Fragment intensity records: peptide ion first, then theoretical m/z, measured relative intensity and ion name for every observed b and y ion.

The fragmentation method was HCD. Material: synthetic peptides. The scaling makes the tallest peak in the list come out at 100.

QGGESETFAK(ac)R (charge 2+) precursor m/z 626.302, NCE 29
175.119	21	y1
186.087	12	b2
345.224	22	y2
372.151	6	b4
416.262	44	y3
563.330	56	y4
664.378	100	y5
793.420	41	y6
880.452	74	y7
1009.495	15	y8
1066.516	27	y9
1123.538	20	y10

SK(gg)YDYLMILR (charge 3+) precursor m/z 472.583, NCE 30
175.119	12	y1
201.147	1	y3²⁺
266.667	4	y4²⁺
288.203	17	y2
330.177	4	b2
401.287	48	y3
493.241	4	b3
532.328	100	y4
608.267	12	b4
645.412	15	y5
771.331	34	b5
808.475	3	y6
884.415	11	b6
923.502	1	y7
1015.455	2	b7

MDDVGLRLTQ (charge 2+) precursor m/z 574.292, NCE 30
147.076	28	y1
247.075	25	b2
248.124	10	y2
361.208	1	y3
362.102	63	b3
394.192	1	b7²⁺
461.170	4	b4
517.309	14	y4
518.192	2	b5
630.393	10	y5
687.415	100	y6
786.483	19	y7
787.377	5	b7
900.461	6	b8
901.510	37	y8
1001.508	10	b9
1016.537	29	y9

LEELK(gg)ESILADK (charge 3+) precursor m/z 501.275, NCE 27
147.113	14	y1
223.634	5	y4²⁺
243.134	69	b2
262.140	27	y2
280.176	2	y5²⁺
323.692	2	y6²⁺
333.177	48	y3
364.203	7	b5²⁺
372.177	38	b3
428.724	5	b6²⁺
446.261	100	y4
472.240	3	b7²⁺
485.261	31	b4
509.282	34	y8²⁺
528.782	3	b8²⁺
559.345	33	y5
565.824	25	y9²⁺
585.324	1	b9²⁺
630.346	17	y10²⁺
646.377	61	y6
678.356	3	b11²⁺
694.867	32	y11²⁺
727.398	9	b5
775.420	54	y7
856.441	5	b6
943.473	10	b7
1017.557	8	y8
1056.557	6	b8
1130.642	2	y9

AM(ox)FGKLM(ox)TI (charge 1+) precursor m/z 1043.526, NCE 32
219.080	68	b2
366.148	33	b3
380.185	13	y3
423.170	41	b4
493.269	8	y4
551.265	40	b5
621.364	29	y5
664.349	100	b6
678.385	43	y6
811.384	35	b7
825.454	44	y7
912.432	11	b8

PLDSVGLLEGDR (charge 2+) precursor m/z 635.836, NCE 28
175.119	9	y1
211.144	31	b2
326.171	48	b3
347.167	14	y3
413.203	24	b4
476.210	14	y4
512.271	11	b5
569.293	3	b6
587.309	1	y11²⁺
589.294	24	y5
682.377	5	b7
702.378	13	y6
759.400	100	y7
795.461	3	b8
858.468	20	y8
924.504	2	b9
945.500	32	y9
1060.527	82	y10
1096.552	1	b11
1173.611	20	y11

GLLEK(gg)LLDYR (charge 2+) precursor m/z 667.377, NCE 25
171.113	11	b2
175.119	15	y1
284.197	20	b3
338.182	98	y2
413.239	11	b4
453.209	61	y3
461.261	6	y6²⁺
525.783	24	y7²⁺
566.293	43	y4
582.325	100	y8²⁺
638.867	16	y9²⁺
655.377	26	b5
679.377	49	y5
768.461	27	b6
881.545	41	b7
921.515	42	y6
996.572	49	b8
1050.558	42	y7
1159.636	10	b9
1163.642	13	y8

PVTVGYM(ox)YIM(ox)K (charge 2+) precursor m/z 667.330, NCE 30
147.113	11	y1
197.128	100	b2
294.148	30	y2
298.176	70	b3
397.245	6	b4
407.232	6	y3
518.746	6	y8²⁺
570.296	11	y4
617.329	8	b6
717.331	9	y5
880.394	15	y6
927.428	6	b8
937.416	64	y7
1036.484	30	y8
1137.532	72	y9
1236.600	8	y10

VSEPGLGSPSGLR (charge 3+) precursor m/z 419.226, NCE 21
175.119	8	y1
187.108	100	b2
265.158	33	y5²⁺
345.224	17	y3
432.257	25	y4
470.225	17	b5
470.764	67	y10²⁺
529.309	33	y5
535.285	8	y11²⁺
578.801	17	y12²⁺
673.363	17	y7

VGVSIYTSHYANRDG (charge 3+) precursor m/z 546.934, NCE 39
157.097	57	b2
191.066	2	y2
256.166	6	b3
343.198	2	b4
347.167	8	y3
416.688	41	y7²⁺
460.204	26	y8²⁺
461.210	23	y4
510.728	24	y9²⁺
532.247	62	y5
592.260	35	y10²⁺
648.802	7	y11²⁺
692.318	16	y12²⁺
695.311	100	y6
770.363	4	y14²⁺
832.370	46	y7
919.402	67	y8
1020.449	72	y9
1183.513	66	y10
1296.597	5	y11
1383.629	8	y12